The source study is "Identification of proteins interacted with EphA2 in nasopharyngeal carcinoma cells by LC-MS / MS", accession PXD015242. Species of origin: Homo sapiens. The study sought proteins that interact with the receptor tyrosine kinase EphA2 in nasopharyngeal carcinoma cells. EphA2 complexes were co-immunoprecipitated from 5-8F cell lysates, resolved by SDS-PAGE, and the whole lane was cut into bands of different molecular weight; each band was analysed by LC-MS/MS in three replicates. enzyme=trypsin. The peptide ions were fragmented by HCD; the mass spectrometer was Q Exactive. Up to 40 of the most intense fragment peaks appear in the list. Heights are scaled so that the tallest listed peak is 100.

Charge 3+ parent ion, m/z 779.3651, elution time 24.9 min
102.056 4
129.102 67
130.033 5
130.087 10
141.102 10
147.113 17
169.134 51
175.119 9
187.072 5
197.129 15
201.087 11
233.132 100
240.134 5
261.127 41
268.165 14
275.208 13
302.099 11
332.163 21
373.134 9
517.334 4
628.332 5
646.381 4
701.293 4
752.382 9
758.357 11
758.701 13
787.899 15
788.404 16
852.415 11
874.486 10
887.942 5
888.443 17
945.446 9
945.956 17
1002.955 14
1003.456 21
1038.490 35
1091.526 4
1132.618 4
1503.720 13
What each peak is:
  147.113 y1
  275.208 y2
  517.334 y4
  646.381 y5
  874.486 y7
  752.382 y13²⁺
  787.899 y14²⁺
  852.415 y15²⁺
  887.942 y16²⁺
  945.446 y17²⁺
  1002.955 y18²⁺
  1038.490 y19²⁺
  261.127 b2
  332.163 b3
  129.102 y1-H2O
  130.087 y1-NH3
  197.129 b2-CH4SO
  268.165 b3-CH4SO
  233.132 a2
  187.072 internal AD
  201.087 internal AE
  302.099 internal ADD
  373.134 internal ADDA
  102.056 imm(E)
  788.404 y14²⁺ M+1
  945.956 y17²⁺ M+1
  1003.456 y18²⁺ M+1
Candidates, best first:
  M(ox)LADDAEAGAEDEKEVEELKK	almost certain, 99%
Mods: oxidation on M1
Precursor mass error: -0.1 ppm
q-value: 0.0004
Neutral mass: 2335.073 Da
Residues the ladder does not order: M1-L2, G9-K14, E15-V16, E18-L19